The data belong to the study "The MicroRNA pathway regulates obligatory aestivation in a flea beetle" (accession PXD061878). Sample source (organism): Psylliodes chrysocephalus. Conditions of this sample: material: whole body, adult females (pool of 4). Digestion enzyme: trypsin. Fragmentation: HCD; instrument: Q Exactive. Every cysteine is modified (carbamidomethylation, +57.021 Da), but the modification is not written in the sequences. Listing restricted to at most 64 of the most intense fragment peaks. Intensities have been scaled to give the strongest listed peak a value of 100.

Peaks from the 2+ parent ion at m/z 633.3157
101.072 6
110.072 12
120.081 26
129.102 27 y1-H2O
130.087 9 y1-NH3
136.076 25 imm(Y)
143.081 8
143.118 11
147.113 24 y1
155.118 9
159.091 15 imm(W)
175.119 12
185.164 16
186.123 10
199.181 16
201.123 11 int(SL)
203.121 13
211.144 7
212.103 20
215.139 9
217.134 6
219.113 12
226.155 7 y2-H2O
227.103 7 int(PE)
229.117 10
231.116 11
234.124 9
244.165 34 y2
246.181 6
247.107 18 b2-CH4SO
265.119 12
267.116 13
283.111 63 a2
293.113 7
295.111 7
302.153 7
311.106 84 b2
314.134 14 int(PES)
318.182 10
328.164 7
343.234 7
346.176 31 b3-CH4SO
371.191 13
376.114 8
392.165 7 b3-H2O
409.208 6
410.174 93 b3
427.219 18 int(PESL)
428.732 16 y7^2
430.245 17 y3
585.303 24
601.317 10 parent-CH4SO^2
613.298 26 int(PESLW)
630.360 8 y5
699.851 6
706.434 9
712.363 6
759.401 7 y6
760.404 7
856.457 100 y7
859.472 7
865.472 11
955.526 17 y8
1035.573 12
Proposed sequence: M[Oxidation]YVPESLWPK - 99%
Molecular formula: C60H88N12O16S
Calculated mass: 1264.6162 Da
Precursor mass error: +0.5 ppm
Share of listed intensity explained: 63%
Backbone bonds with an ion: 7 of 9
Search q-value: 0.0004
Neutral mass: 1264.617 Da
Stretches of unproven order: M1-Y2, S6-L7